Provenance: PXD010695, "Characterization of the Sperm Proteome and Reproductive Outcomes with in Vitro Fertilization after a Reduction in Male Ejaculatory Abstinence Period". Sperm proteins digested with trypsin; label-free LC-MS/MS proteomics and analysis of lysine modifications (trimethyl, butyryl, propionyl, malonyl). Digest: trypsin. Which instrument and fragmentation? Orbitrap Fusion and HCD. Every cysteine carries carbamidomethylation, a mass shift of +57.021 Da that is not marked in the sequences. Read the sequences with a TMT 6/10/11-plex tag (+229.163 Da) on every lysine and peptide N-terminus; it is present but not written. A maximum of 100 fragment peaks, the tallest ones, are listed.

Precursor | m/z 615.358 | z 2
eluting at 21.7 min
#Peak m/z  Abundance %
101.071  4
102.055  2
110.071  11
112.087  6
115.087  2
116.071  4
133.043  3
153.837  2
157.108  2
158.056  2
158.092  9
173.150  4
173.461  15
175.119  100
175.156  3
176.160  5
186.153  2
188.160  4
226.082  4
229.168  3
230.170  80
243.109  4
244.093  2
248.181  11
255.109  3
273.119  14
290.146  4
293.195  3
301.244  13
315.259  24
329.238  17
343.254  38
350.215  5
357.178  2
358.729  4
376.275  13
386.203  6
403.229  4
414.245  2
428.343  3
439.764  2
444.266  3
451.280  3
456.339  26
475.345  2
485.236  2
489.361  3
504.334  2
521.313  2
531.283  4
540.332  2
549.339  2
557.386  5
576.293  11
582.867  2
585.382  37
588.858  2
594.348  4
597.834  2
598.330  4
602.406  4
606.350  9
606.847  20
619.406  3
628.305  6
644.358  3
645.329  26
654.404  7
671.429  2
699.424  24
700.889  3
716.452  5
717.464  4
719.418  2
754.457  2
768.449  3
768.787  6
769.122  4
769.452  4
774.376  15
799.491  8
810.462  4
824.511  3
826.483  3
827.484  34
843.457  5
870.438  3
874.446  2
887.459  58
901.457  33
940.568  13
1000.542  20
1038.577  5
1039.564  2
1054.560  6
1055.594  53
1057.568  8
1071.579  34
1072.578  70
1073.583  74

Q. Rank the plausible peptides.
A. ILENQLDR
How sure: 99%

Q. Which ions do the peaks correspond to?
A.
101.071,imm(Q)
102.055,imm(E)
112.087,imm(R-NH3)
157.108,y1-H2O
158.092,y1-NH3
175.119,y1
226.082,int EN-H2O
230.170,cleaved tag
243.109,int NQ
244.093,int EN
273.119,y2-NH3
290.146,y2
315.259,a1
343.254,b1
357.178,int LEN
386.203,y3-NH3
403.229,y3
428.343,a2
456.339,b2
485.236,int LENQ
531.283,y4
557.386,a3
585.382,b3
606.350,precursor-H2O++
606.847,precursor-NH3++
628.305,y5-NH3
645.329,y5
671.429,a4
699.424,b4
774.376,y6
799.491,a5
810.462,b5-NH3
827.484,b5
870.438,y7-NH3
887.459,y7
940.568,b6
1038.577,b7-NH3
1055.594,b7

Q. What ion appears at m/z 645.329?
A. m/z 645.329 is due to y5, that is, the last 5 residues (NQLDR), charge 1+.

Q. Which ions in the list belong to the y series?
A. y1, y2, y3, y4, y5, y6 and y7.

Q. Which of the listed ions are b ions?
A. b1, b2, b3, b4, b5, b6 and b7.

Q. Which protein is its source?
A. Outer dynein arm-docking complex subunit 1 (ODAD1, Q96M63), residues 117 to 124.